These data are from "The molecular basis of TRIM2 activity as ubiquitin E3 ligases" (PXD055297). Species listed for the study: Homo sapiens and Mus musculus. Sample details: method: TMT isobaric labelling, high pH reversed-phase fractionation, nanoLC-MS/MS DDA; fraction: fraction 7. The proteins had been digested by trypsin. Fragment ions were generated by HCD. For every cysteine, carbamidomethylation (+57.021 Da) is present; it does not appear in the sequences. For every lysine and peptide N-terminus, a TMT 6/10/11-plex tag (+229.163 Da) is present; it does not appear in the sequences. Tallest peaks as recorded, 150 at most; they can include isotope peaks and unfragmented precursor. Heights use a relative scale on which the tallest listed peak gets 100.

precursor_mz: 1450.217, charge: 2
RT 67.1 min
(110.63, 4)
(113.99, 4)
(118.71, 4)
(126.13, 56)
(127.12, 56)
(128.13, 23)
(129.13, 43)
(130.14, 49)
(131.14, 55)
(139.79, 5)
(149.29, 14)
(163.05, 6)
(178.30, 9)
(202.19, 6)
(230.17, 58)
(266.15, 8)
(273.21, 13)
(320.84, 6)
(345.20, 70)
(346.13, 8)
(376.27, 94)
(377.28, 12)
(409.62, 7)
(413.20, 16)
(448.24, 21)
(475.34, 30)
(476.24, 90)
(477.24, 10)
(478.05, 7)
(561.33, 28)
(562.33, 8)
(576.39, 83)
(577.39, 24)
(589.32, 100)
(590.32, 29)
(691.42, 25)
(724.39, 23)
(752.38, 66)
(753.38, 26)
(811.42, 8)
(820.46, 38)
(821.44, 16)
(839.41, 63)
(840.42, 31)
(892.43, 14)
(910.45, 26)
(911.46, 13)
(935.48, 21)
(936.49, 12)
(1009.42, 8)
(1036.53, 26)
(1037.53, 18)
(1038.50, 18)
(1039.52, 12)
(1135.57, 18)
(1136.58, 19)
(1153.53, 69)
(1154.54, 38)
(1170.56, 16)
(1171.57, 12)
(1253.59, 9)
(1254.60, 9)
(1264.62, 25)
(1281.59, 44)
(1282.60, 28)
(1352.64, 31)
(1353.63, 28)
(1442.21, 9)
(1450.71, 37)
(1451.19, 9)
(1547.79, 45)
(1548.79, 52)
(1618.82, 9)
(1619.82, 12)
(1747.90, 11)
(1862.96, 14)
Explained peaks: 376.27 -> y1+ +K; 475.34 -> y2+ +V; 576.39 -> y3+ +T; 691.42 -> y4+ +D; 820.46 -> y5+ +E; 935.48 -> y6+ +D; 1036.53 -> y7+ +T; 1547.79 -> y12+; 1618.82 -> y13+ +A; 345.20 -> b1+ +D; 476.24 -> b2+ +M; 589.32 -> b3+ +L; 752.38 -> b4+ +Y; 839.41 -> b5+ +S; 910.45 -> b6+ +A; 1038.50 -> b7+ +Q; 1153.53 -> b8+ +D; 1281.59 -> b9+ +Q; 1352.64 -> b10+ +A; 892.43 -> b6-H2O+; 448.24 -> a2+; 561.33 -> a3+; 724.39 -> a4+; 811.42 -> a5+; 346.13 -> internal TDE; 413.20 -> internal PSVE; 230.17 -> cleaved tag; 126.13 -> reporter ion; 127.12 -> reporter ion; 128.13 -> reporter ion; 129.13 -> reporter ion; 130.14 -> reporter ion; 131.14 -> reporter ion; 377.28 -> y1+ isotope; 477.24 -> b2+ isotope; 562.33 -> a3+ isotope; 577.39 -> y3+ isotope; 590.32 -> b3+ isotope; 753.38 -> b4+ isotope; 840.42 -> b5+ isotope; 911.46 -> b6+ isotope; 936.49 -> y6+ isotope; 1037.53 -> y7+ isotope; 1154.54 -> b8+ isotope; 1282.60 -> b9+ isotope; 1353.63 -> b10+ isotope; 1548.79 -> y12+ isotope; 1619.82 -> y13+ isotope
Candidates: {"DMLYSAQDQAPSVEVTDEDTVK": "99%"}
Chemical formula: C118[13C]8H201N27[15N]2O46S
Calculated monoisotopic mass: 2898.4210 Da
Intensity explained: 85%
Order taken from the database: P11-V15